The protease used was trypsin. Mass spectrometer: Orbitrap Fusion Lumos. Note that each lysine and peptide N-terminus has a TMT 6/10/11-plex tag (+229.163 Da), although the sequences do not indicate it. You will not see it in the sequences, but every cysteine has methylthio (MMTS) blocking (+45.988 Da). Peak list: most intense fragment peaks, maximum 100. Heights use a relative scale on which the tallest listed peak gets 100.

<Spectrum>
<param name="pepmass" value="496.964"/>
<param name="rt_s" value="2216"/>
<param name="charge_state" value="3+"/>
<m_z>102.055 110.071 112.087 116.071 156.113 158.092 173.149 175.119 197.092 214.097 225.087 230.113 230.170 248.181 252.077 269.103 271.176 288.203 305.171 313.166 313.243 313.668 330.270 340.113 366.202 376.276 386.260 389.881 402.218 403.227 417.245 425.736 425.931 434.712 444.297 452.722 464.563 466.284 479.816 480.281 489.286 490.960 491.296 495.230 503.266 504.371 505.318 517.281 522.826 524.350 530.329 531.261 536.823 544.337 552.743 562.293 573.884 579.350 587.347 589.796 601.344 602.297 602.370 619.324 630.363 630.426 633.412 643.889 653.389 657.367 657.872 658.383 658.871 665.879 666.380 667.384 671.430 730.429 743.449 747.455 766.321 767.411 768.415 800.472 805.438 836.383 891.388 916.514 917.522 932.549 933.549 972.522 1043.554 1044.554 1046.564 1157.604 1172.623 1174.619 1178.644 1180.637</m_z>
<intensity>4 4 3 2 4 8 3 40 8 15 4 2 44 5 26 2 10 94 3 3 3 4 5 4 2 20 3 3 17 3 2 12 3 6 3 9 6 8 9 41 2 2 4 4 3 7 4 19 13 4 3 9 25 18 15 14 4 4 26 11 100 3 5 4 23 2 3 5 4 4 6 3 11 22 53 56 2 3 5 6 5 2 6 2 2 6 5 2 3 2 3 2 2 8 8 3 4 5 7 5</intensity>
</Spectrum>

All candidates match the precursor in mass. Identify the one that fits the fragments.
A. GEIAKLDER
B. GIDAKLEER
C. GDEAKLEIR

The answer is GDEAKLEIR, option C.

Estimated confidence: 0.99
Peak assignments:
175.12 → y1
288.20 → y2
417.25 → y3
530.33 → y4
444.30 → y5²⁺
479.82 → y6²⁺
544.34 → y7²⁺
402.22 → b2
531.26 → b3
602.30 → b4
480.28 → b5²⁺
536.82 → b6²⁺
601.34 → b7²⁺
158.09 → y1-NH3
271.18 → y2-NH3
503.27 → a3
490.96 → p-H2O³⁺
671.43 → internal EAKL
102.06 → imm E
112.09 → imm R-NH3
230.17 → whole tag
491.30 → p-H2O³⁺ isotope